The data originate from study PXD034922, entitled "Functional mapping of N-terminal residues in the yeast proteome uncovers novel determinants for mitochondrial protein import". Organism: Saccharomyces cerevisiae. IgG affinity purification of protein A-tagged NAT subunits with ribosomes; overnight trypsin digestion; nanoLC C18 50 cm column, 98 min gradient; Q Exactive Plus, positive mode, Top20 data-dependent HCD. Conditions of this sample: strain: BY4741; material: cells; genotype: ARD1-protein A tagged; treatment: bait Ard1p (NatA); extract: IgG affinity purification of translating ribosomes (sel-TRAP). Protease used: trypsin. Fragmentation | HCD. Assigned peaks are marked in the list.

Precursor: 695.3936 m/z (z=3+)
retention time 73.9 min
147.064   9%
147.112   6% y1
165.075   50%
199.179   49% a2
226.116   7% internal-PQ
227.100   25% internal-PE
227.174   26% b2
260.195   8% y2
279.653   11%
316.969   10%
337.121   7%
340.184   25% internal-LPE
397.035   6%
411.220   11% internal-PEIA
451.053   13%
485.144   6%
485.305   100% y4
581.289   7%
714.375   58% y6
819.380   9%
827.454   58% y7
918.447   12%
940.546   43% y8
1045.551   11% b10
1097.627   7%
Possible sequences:
* ILPEIASTYGVLLNDPQLK, 0.90
Monoisotopic mass: 2083.1565 Da | Mass error: +1.2 ppm | Bond coverage: 8 of 18 | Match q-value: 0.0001 | Species: Saccharomyces cerevisiae | Observed mass: 2083.159 Da